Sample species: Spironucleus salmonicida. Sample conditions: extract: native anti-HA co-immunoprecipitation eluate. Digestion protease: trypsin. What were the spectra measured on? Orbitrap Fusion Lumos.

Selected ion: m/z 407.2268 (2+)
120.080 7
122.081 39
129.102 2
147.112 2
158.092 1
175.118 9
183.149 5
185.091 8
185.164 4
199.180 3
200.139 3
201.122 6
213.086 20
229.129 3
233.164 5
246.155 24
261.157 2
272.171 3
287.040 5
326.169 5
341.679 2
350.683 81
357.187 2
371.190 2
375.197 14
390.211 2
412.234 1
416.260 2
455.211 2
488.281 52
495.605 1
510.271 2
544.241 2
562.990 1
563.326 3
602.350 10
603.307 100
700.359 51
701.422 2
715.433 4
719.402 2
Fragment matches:
175.118 y1 +R
246.155 y2 +A
375.197 y3 +E
488.281 y4 +I
603.307 y5 +D
700.359 y6 +P
350.683 y6++
326.169 b3 +LPD
158.092 y1-NH3
229.129 y2-NH3
357.187 y3-H2O
341.679 y6-H2O++
183.149 a2
185.091 int. PD-CO
213.086 int. PD
455.211 int. PDIE
Interpretation: LPDIEAR - very strong
PTMs: none; Molecular formula: C35H60N10O12; Mass error: -0.2 ppm; Bonds covered: 6 of 6; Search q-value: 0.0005; Protein match: Radial spokehead-like protein (SS50377_12445, V6LSA4); Residues: 288-294; Neutral mass: 812.439 Da